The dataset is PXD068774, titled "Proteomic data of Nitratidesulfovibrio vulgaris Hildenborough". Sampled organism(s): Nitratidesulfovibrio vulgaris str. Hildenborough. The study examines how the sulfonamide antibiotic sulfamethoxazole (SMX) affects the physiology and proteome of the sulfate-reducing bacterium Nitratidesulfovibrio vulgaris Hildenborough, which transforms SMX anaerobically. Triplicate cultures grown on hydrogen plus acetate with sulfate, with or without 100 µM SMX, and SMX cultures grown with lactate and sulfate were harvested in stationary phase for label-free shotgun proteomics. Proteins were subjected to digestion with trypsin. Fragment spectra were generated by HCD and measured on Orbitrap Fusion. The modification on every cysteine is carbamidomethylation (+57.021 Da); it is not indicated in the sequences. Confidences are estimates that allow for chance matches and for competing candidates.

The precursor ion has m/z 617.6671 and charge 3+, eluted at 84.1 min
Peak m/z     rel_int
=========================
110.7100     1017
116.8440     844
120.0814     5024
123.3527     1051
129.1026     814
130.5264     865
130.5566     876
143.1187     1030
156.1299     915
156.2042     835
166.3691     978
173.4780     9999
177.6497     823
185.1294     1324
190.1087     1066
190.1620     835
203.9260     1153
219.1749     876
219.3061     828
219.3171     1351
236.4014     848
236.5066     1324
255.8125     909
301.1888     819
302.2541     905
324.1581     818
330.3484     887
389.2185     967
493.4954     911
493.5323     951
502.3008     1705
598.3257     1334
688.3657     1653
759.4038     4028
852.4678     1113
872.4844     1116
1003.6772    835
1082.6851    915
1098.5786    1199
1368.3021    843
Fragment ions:
  389.22 y3 +VDR
  502.30 y4 +I
  688.37 y6 +AD
  759.40 y7 +A
  872.48 y8 +L
  1098.58 y10 +PE
  598.33 y11(2+) +P
  185.13 b2 +IA
  324.16 internal PPE
Suggested sequence: IALEQTPPELAADIVDR - very high
Elemental formula: C81H135N21O28
Calculated monoisotopic mass: 1849.9785 Da
Intensity explained: 25%
Protein match: Cell shape-determining protein MreB (mreB-1, Q72DZ0)
Residues: 274-290
Precursor neutral mass: 1849.979 Da